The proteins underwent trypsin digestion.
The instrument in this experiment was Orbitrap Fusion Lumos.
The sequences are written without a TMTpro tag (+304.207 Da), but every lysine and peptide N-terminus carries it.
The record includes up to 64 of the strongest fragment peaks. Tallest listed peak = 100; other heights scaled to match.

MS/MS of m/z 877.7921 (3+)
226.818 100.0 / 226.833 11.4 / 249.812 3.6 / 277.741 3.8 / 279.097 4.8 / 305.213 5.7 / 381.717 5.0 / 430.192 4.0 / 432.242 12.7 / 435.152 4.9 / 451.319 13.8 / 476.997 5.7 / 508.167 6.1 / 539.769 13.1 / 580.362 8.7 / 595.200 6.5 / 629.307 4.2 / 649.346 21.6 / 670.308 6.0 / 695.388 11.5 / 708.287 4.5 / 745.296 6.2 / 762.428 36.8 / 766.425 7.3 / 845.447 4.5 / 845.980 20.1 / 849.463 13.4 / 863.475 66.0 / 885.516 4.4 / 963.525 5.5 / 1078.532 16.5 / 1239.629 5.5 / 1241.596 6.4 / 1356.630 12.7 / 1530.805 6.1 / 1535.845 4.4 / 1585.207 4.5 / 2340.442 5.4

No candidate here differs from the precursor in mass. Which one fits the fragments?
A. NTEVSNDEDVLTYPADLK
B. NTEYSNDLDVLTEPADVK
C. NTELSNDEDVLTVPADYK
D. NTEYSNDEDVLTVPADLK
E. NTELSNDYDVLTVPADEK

NTELSNDYDVLTVPADEK, choice E. b and y ions with a match: 2 for A, 4 for B, 6 for C, 2 for D and 12 for E.

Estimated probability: 99%
Ions assigned:
ion	m/z
y5+	863.475
b4+	762.428
b3+	649.346
b7+	1078.532
y1+	451.319
b5+	849.463
y5++	432.242
b9+	1356.630
y3+	695.388
y2+	580.362
y4+	766.425
b8+	1241.596
NDYD internal	508.167
intact tag	305.213
DY internal	279.097
LSND internal	430.192